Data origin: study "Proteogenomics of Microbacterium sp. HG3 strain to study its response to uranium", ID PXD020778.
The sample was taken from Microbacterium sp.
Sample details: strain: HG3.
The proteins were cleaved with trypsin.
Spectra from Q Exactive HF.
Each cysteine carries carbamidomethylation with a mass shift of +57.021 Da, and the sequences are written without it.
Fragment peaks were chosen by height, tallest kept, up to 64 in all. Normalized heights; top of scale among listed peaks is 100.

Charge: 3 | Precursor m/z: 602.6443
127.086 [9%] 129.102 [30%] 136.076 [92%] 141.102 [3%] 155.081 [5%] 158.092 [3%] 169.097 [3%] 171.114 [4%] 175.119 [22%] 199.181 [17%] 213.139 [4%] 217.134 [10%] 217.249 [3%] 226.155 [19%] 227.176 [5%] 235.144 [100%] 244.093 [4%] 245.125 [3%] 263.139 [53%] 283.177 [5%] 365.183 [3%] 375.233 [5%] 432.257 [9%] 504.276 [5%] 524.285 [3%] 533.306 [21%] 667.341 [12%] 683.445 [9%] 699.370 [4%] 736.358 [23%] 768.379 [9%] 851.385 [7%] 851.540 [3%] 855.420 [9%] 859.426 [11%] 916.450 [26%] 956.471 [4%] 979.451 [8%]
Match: VYFPTGPKGPNDTGLSR (prob. 90%)
Elemental formula: C81H124N22O25; Theoretical neutral mass: 1804.9108 Da; Precursor error: +0.2 ppm; Cleavages seen: 7 of 16; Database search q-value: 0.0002; Measured neutral mass: 1804.911 Da; Order not fixed by the main ion series: V1-Y2, F3-K8, P10-D12, L15-S16
Explained peaks: 127.086 = internal-GP-CO, 136.076 = imm(Y), 155.081 = internal-GP, 158.092 = y1-NH3, 171.114 = internal-GL, 175.119 = y1, 226.155 = internal-PK, 235.144 = a2, 245.125 = b2-H2O, 263.139 = b2, 283.177 = internal-GPK, 375.233 = y3, 432.257 = y4, 533.306 = y5, 859.426 = y8, 916.450 = y9
Another precursor seems to contribute: ILQDPDTTFR/2 at m/z 603.31, with 227.176 = b2, 524.285 = y4, 736.358 = y6, 851.385 = y7, 979.451 = y8